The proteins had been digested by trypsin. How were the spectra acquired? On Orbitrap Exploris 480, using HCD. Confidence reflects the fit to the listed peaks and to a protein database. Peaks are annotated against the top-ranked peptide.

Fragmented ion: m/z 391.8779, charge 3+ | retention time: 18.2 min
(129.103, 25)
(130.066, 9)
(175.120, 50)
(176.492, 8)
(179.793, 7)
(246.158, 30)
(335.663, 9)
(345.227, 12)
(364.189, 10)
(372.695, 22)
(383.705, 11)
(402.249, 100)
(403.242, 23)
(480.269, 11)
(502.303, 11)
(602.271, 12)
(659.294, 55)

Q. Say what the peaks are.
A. y1 175.120; y2 246.158; y3 345.227; y4 402.249; b5 602.271; b6 659.294

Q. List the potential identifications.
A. {"SGRWDGLGVAR": 0.99}